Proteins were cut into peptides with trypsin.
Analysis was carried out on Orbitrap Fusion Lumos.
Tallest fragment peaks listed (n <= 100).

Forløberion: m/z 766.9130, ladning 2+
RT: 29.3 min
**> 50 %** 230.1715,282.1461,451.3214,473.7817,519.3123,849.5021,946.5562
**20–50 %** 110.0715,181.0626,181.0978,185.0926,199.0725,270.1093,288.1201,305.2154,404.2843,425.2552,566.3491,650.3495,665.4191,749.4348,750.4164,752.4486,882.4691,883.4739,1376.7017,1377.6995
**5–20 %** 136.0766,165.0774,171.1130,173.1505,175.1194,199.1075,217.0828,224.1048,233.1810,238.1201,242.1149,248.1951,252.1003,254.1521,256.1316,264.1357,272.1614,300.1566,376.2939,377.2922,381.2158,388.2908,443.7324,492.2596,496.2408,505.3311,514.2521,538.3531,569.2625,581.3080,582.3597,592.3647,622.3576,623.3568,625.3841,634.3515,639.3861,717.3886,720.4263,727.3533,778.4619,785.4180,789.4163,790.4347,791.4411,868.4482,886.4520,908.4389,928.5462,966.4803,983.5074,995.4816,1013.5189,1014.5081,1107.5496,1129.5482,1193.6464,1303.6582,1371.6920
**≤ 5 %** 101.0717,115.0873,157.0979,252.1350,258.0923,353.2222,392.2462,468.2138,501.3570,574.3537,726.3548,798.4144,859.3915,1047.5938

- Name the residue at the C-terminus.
  K, lysine.

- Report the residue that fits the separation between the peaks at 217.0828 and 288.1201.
  The distance between the peaks is 71.0373, which fits the residue mass of alanine (A), 71.0371.

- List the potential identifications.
  1. [+42.0106]-SSAPTTPPSVDK[+304.2071], 0.99

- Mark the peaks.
  199.07: b2-H2O; 217.08: b2; 238.12: SAP-H2O internal; 256.13: SAP internal; 264.14: PPS-H2O internal; 270.11: b3-H2O; 282.15: PPS internal; 288.12: b3; 300.16: PTT internal; 305.22: intact tag; 381.22: PPSV internal; 451.32: y1; 468.21: b5-H2O; 473.78: y6²⁺; 496.24: PPSVD internal; 566.35: y2; 569.26: b6-H2O; 623.36: y9²⁺; 665.42: y3; 752.45: y4; 849.50: y5; 928.55: y6-H2O; 946.56: y6
Likely interfering peptide: [+304.2071]-SLSQSQGDPLPPAHTGTFR (3+), giving 175.12: y1; 505.33: b2; 581.31: y5; 592.36: b3; 720.43: b4; 886.45: y8; 983.51: y9; 1193.65: y11